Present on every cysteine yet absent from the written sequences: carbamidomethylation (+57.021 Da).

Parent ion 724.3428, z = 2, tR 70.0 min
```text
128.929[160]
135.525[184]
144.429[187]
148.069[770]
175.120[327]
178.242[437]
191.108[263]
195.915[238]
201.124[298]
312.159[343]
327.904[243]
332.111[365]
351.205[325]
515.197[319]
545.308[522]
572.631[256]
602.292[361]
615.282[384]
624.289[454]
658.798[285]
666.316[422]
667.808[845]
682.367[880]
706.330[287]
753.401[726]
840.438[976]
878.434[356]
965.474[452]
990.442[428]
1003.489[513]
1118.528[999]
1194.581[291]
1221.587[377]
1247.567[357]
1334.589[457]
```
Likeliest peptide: LSEDYSAHQIER
Estimated probability: 99%
Modifications: none; Share of listed intensity explained: 58%; Backbone bonds with an ion: 9 of 11; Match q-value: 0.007; Species: Caenorhabditis elegans; Precursor neutral mass: 1446.671 Da
Assigned peaks:
y1	175.120
b2	201.124
b3-H2O	312.159
internal SED	332.111
y4	545.308
y10-H2O(2+)	615.282
y10(2+)	624.289
y11-H2O(2+)	658.798
y11(2+)	667.808
y5	682.367
y6	753.401
y7	840.438
y8	1003.489
y9	1118.528
y10	1247.567
y11	1334.589

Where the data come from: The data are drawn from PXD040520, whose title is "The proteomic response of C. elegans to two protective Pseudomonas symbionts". Sample: Caenorhabditis elegans. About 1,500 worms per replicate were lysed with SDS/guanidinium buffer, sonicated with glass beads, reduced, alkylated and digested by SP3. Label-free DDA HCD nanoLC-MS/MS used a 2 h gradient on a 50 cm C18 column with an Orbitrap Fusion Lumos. Experimental condition: material: whole body; genotype: wild type; treatment: Pseudomonas lurida MYb11; time: 12 h post L4 (young adult); medium: peptone-free medium plates. The proteins underwent trypsin digestion. The instrument in this experiment was Orbitrap Fusion Lumos; ions were fragmented by HCD.